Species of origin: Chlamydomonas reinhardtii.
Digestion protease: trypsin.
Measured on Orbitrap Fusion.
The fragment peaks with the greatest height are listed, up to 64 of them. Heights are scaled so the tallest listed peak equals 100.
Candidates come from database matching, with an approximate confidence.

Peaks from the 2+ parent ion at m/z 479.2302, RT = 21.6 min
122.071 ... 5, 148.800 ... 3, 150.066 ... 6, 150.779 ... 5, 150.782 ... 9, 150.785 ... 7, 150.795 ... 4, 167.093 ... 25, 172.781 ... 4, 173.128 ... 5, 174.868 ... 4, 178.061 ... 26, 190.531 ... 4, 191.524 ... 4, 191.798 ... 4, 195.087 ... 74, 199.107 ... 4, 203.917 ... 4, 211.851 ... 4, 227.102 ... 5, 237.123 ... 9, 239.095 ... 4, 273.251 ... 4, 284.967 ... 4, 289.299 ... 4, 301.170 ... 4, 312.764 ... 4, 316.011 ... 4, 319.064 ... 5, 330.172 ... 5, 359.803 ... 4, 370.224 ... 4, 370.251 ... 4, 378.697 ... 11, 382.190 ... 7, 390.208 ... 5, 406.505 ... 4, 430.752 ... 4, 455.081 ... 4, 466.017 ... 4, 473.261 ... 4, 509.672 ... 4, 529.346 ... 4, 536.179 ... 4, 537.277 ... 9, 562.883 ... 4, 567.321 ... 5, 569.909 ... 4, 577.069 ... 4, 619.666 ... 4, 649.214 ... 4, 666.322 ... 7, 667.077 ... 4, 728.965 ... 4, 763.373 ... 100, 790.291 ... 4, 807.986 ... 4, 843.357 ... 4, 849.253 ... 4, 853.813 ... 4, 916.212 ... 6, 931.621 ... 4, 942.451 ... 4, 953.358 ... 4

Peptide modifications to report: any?
No, none to report.

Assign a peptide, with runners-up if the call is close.
GHPEFASGR
Assignment confidence: 0.98

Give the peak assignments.
167.093: a2, 195.087: b2, 199.107: int PE-CO, 227.102: int PE, 382.190: y7^2, 390.208: y4, 537.277: y5, 666.322: y6, 763.373: y7

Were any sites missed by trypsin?
No, none.

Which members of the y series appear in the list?
y4, y5, y6 and y7.

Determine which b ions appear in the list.
b2.

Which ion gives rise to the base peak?
m/z 763.373, ion y7, the last 7 residues (PEFASGR), charge 1+.